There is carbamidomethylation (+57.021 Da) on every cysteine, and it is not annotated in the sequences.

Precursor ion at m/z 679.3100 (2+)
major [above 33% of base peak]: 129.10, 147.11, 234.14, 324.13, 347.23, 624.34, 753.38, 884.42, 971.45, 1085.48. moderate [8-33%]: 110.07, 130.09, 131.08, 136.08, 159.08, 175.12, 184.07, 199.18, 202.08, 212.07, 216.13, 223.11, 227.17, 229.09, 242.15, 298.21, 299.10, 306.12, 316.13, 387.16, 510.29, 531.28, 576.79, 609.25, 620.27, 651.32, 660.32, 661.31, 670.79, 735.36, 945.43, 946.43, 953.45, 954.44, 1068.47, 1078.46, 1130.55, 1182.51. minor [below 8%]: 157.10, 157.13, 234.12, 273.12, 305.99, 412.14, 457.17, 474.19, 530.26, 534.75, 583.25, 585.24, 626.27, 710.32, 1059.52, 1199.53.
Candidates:
1. ASNNSMENYLSK	0.99
PTMs: none; Formula: C55H88N16O22S; Mass error: +5.5 ppm; Bonds covered: 10 of 11; Protein's organism: Homo sapiens; Precursor neutral mass: 1356.605 Da
Assigned peaks:
mz,ion
234.14,y2
971.45,y8
884.42,y7
753.38,y6
624.34,y5
129.10,y1-H2O
147.11,y1
1085.48,y9
347.23,y3
159.08,b2
510.29,y4
131.08,a2
130.09,y1-NH3
216.13,y2-H2O
136.08,immonium Y
202.08,int(SN)
1068.47,y9-NH3
229.09,int(NN)
953.45,y8-H2O
316.13,int(SNN)
735.36,y6-H2O
184.07,int(SN-H2O)
387.16,b4
1182.51,y10-NH3
670.79,parent-NH3^2+
1199.53,y10
273.12,b3
457.17,b5-NH3
474.19,b5

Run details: This one is from Homo sapiens. The enzyme used for digestion was trypsin. The fragmentation method was HCD.